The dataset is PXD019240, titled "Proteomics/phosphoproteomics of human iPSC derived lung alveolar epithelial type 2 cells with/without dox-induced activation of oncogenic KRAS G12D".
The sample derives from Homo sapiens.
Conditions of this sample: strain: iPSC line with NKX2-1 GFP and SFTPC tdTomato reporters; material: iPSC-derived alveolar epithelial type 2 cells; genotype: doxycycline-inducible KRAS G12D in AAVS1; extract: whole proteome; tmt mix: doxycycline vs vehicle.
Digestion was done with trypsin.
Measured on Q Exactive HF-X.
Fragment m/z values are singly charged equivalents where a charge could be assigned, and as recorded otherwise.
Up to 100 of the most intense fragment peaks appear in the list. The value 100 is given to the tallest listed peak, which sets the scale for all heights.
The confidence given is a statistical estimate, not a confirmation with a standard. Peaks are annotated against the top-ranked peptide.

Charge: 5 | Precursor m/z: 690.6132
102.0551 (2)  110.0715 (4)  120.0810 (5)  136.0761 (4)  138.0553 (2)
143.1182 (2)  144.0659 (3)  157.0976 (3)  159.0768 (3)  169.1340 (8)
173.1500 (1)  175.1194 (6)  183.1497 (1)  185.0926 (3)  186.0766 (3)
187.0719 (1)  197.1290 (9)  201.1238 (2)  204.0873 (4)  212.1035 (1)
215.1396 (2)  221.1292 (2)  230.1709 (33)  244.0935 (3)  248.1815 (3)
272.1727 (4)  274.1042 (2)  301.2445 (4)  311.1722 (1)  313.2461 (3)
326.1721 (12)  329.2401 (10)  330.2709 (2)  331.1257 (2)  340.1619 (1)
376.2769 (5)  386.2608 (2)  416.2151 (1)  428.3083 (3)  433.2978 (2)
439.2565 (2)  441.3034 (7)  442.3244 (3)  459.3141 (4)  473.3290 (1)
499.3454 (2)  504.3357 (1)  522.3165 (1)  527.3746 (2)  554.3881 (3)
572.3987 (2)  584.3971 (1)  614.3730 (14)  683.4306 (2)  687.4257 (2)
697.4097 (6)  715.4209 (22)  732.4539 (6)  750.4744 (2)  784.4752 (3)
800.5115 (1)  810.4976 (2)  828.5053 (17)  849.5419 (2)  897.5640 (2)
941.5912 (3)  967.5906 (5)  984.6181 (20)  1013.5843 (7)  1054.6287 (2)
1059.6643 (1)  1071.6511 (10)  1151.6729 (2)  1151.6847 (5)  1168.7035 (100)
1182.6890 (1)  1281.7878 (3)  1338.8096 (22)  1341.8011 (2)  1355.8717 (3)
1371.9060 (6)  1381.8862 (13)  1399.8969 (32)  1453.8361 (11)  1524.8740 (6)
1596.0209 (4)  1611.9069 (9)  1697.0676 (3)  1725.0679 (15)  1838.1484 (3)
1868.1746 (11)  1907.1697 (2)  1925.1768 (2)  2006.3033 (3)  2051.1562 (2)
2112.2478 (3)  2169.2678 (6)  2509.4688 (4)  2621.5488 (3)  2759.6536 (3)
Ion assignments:
- 102.0551: immonium E
- 157.0976: internal-PS-CO
- 159.0768: internal-SA
- 169.1340: internal-PV-CO
- 175.1194: y1
- 185.0926: internal-PS
- 187.0719: internal-AD
- 197.1290: internal-PV
- 201.1238: internal-IS
- 212.1035: internal-PN
- 215.1396: internal-TL
- 230.1709: tag ion
- 244.0935: internal-ADG
- 274.1042: internal-GDT
- 301.2445: a1
- 326.1721: internal-PVE
- 329.2401: b1
- 331.1257: internal-SADG
- 340.1619: internal-PNQ
- 439.2565: internal-PVEI
- 441.3034: internal-TK[TMT6plex]-H2O
- 442.3244: b2
- 459.3141: internal-TK[TMT6plex]
- 499.3454: b3
- 554.3881: internal-K[TMT6plex]PV
- 572.3987: internal-LTK[TMT6plex]
- 614.3730: b4
- 683.4306: internal-K[TMT6plex]PVE
- 687.4257: a5
- 697.4097: b5-H2O
- 715.4209: b5
- 800.5115: a6
- 810.4976: b6-H2O
- 828.5053: b6
- 941.5912: b7
- 967.5906: y6-NH3
- 984.6181: y6
- 1054.6287: y7-NH3
- 1071.6511: y7
- 1151.6729: y8-NH3
- 1168.7035: y8
- 1281.7878: y9
- 1338.8096: y10
- 1371.9060: a9
- 1381.8862: b9-H2O
- 1399.8969: b9
- 1453.8361: y11
- 1524.8740: y12
- 1596.0209: b11
- 1611.9069: y13
- 1697.0676: a12
- 1725.0679: b12
- 1838.1484: b13
- 1907.1697: b14-H2O
- 1925.1768: b14
- 2621.5488: y20
Leading candidate: [TMT6plex]-VLGDTLLTK[TMT6plex]PVEISADGLPSPNQLK[TMT6plex]R (confidence 0.99)
PTMs: a TMT 6/10/11-plex tag on the N-terminus, a TMT 6/10/11-plex tag on K9 and a TMT 6/10/11-plex tag on K25 | Elemental formula: C146[13C]12H269N36[15N]3O45 | Calculated monoisotopic mass: 3448.0273 Da | Error: +0.7 ppm | Matched intensity: 78% | Bonds covered: 19 of 25 | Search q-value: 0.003 | Source protein: 1-phosphatidylinositol 4,5-bisphosphate phosphodiesterase gamma-1 (PLCG1, P19174) | Residues: 432-457 | Organism: Homo sapiens | Neutral mass: 3448.030 Da | Order not shown by the fragments: T8-K9, P10-V11, P21-K25